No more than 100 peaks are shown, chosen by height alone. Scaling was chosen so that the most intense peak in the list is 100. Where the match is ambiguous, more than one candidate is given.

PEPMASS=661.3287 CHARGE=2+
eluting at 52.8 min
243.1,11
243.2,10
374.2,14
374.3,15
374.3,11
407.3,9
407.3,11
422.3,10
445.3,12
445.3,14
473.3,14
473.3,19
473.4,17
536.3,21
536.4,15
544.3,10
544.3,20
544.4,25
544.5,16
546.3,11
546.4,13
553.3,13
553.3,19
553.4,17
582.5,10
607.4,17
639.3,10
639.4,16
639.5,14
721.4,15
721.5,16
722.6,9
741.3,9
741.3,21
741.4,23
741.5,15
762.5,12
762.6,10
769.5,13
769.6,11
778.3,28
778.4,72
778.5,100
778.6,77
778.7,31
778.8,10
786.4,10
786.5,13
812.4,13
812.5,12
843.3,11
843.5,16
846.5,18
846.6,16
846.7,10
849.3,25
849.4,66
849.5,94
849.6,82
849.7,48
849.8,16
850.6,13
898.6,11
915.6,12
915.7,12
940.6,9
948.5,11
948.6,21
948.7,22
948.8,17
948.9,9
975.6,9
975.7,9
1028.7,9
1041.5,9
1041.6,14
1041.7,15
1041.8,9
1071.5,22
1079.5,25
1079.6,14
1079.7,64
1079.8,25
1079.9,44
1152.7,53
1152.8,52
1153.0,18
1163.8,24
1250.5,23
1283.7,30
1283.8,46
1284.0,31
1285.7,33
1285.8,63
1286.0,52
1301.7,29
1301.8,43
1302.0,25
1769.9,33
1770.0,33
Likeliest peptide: LEMVAGNAEIM(+15.99)K
Match confidence: probable, 90%
Chemical formula: C55H96N14O19S2
Intensity explained: 21%
Bond coverage: 9 of 11
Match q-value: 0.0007
From protein: L-lactate dehydrogenase (ldh, P62054)
Location: 93-104
Observed mass: 1320.643 Da
Identified fragments: 243.1 b2, 374.3 b3, 407.3 y3, 445.3 a4, 473.3 b4, 536.3 y4, 544.4 b5, 607.4 y5, 721.5 y6, 722.6 y6 M+1, 769.5 b8-NH3, 778.5 y7, 786.5 b8, 849.5 y8, 898.6 b9-NH3, 915.7 b9, 948.7 y9, 1028.7 b10, 1079.7 y10

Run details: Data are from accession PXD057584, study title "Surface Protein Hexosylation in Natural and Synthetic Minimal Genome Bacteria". The study's record names Mycoplasmoides genitalium G37 and Mycoplasma mycoides subsp. capri str. GM12. Recorded for this sample: strain: JCVI-Syn3A; material: membrane-enriched cell fraction; genotype: synthetic minimal genome; medium: SP4 medium with 3 mg/mL maltose; time: stationary phase; extract: trypsin/Lys-C digest, C18 cleanup. Peptides were produced with trypsin as the protease. Source instrument: LTQ Orbitrap Velos Pro. MS2 resolution: low (0.5 m/z tolerance).